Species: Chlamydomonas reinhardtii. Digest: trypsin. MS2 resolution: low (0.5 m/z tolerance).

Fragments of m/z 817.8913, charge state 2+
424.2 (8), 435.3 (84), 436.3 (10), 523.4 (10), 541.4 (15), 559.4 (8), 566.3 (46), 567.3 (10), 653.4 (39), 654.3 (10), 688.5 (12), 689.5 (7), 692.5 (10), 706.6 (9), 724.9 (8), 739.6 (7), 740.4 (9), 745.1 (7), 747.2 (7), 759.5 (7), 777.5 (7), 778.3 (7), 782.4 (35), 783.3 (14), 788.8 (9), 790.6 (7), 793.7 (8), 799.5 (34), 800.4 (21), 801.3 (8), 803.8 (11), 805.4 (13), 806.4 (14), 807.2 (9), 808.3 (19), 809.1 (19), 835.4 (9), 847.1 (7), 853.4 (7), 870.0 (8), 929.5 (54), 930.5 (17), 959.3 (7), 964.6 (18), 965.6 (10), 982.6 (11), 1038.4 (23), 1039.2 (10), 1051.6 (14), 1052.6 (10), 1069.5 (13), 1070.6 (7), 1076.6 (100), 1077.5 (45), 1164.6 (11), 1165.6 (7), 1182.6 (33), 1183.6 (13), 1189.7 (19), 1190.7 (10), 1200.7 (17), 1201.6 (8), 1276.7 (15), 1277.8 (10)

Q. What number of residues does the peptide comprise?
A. It contains 14 residues.

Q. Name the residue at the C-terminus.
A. R (arginine).

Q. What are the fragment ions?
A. 435.3 -> y3 +PYR; 566.3 -> y4 +M; 653.4 -> y5 +S; 782.4 -> y6 +E; 929.5 -> y7 +F; 1076.6 -> y8 +F; 1189.7 -> y9 +I; 1276.7 -> y10 +S; 724.9 -> y12++ +AT; 559.4 -> b6; 706.6 -> b7 +F; 853.4 -> b8 +F; 982.6 -> b9 +E; 1069.5 -> b10 +S; 1200.7 -> b11 +M; 759.5 -> y13-H2O++; 541.4 -> b6-H2O; 688.5 -> b7-H2O; 835.4 -> b8-H2O; 964.6 -> b9-H2O; 1051.6 -> b10-H2O; 1182.6 -> b11-H2O; 809.1 -> precursor-H2O++; 436.3 -> y3 M+1; 567.3 -> y4 M+1; 654.3 -> y5 M+1; 783.3 -> y6 M+1; 930.5 -> y7 M+1; 965.6 -> b9-H2O M+1; 1052.6 -> b10-H2O M+1; 1070.6 -> b10 M+1; 1077.5 -> y8 M+1; 1183.6 -> b11-H2O M+1; 1190.7 -> y9 M+1; 1201.6 -> b11 M+1; 1277.8 -> y10 M+1

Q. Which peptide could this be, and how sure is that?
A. VSATSIFFESMPYR [99%]

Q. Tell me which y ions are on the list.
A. y3, y4, y5, y6, y7, y8, y9, y10 and y12.

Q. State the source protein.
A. Serine hydroxymethyltransferase (CHLRE_09g411900v5, A8J4R9), residues 181 to 194.

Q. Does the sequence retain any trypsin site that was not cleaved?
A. None.